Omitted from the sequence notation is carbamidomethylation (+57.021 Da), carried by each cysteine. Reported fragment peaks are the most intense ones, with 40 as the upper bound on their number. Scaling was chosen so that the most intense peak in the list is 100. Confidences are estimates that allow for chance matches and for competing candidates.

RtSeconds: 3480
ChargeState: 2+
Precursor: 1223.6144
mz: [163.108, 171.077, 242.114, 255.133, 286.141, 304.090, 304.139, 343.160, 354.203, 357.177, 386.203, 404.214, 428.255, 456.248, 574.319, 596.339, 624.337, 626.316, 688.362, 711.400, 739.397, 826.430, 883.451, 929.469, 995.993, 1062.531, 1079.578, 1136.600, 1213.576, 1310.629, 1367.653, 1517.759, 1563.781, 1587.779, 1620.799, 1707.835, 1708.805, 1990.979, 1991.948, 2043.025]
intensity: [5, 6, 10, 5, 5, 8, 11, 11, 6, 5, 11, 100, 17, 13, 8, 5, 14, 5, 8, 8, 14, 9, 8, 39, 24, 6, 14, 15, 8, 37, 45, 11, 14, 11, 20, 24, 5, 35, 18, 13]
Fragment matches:
1310.63: y14
1367.65: y15
1563.78: y17
1620.80: y18
1707.84: y19
1990.98: y22
995.99: y22 2+
286.14: b3
343.16: b4
456.25: b5
626.32: b7
739.40: b8
826.43: b9
883.45: b10
1079.58: b12
1136.60: b13
711.40: a8
171.08: internal-P(ox)G
242.11: internal-SGP
Best hit: GEVGLP(ox)GLSGPVGP(ox)P(ox)GNP(ox)GANGLP(ox)GAK
Confidence in the match: 40%
Also possible: something unlisted 60%
Observed mass: 2445.214 Da

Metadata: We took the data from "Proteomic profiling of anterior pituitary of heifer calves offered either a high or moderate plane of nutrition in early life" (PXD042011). The biological source of the sample is Bos taurus. Conditions of this sample: material: anterior pituitary; treatment: high plane of nutrition; time: 21 weeks of age. The proteins had been digested by trypsin. Fragmentation: HCD; instrument: Q Exactive HF.